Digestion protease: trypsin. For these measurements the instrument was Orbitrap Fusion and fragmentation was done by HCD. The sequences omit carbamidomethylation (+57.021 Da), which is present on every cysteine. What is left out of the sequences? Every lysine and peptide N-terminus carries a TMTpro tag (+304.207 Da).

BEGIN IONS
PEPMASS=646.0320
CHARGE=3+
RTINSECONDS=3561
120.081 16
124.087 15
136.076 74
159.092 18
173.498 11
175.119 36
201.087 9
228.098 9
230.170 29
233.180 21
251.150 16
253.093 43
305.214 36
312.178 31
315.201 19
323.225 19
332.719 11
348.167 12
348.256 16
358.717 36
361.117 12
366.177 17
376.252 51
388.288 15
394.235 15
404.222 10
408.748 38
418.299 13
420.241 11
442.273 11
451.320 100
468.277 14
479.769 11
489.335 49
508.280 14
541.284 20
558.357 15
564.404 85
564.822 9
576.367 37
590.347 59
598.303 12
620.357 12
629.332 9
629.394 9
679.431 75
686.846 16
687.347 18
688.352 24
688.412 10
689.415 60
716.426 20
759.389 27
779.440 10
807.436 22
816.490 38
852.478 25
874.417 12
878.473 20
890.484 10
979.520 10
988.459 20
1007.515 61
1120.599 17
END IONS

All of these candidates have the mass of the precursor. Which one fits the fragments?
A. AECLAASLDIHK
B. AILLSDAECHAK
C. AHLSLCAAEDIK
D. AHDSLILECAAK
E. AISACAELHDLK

Answer: E
Totals of matched b and y ions: 6 for A, 3 for B, 7 for C, 2 for D and 14 for E.

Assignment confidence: 99%
What each peak is:
451.32,y1
564.40,y2
679.43,y3
816.49,y4
408.75,y4^2+
376.25,b1
489.34,b2
576.37,b3
807.44,b5
878.47,b6
1007.52,b7
1120.60,b8
629.33,b9^2+
686.85,b10^2+
558.36,b3-H2O
629.39,b4-H2O
348.26,a1
779.44,a5
979.52,a7
201.09,int AE
251.15,int LH
253.09,int HD
361.12,int CAE
366.18,int LHD
305.21,intact tag
687.35,b10^2+ isotope
Further peaks fit a co-eluting peptide: LGDVYVNDAFGTAHR, charge 3, m/z 647.00; its peaks: y1 175.12, y2 312.18, y5 541.28, b3 590.35, y6 688.35, b4 689.42, y7 759.39, b5 852.48, y8 874.42, y9 988.46